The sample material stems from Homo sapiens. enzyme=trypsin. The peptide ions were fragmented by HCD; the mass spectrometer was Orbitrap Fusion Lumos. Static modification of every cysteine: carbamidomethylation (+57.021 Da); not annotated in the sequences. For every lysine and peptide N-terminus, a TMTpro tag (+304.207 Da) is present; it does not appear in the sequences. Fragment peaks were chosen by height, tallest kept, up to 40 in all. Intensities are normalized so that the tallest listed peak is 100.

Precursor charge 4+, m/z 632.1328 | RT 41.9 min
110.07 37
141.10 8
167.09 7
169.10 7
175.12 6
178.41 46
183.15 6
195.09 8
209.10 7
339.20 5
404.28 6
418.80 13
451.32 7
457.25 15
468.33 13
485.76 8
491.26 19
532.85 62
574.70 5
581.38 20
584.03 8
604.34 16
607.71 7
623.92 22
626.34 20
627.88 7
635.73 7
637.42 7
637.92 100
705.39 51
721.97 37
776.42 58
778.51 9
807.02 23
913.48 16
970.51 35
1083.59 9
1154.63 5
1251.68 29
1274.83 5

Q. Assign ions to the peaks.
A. 110.07 [imm H]; 141.10 [internal PA-CO]; 167.09 [internal GH-CO]; 169.10 [internal PA]; 175.12 [y_1+]; 195.09 [internal GH]; 209.10 [internal HA]; 339.20 [internal PAIG]; 404.28 [b_1+]; 418.80 [b_2++]; 457.25 [y_9++]; 468.33 [b_3++]; 485.76 [y_10++]; 491.26 [y_5+]; 532.85 [b_4++]; 581.38 [b_5++]; 584.03 [b_11+++]; 604.34 [y_6+]; 607.71 [b_12+++]; 626.34 [y_13++]; 627.88 [prec-NH3++++]; 637.92 [b_6++]; 705.39 [y_7+]; 721.97 [b_8++]; 776.42 [y_8+]; 778.51 [b_9++]; 807.02 [b_10++]; 913.48 [y_9+]; 970.51 [y_10+]; 1083.59 [y_11+]; 1154.63 [y_12+]; 1251.68 [y_13+]; 1274.83 [b_6+]

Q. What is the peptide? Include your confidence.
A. VKVEPIPAIGHATLGTASR (confidence 0.99)

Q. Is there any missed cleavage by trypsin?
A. The peptide has 1, after K2.

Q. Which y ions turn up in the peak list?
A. y1, y5, y6, y7, y8, y9, y10, y11, y12 and y13.

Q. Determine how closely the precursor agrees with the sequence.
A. Expected m/z 632.1319; deviation +1.4 ppm.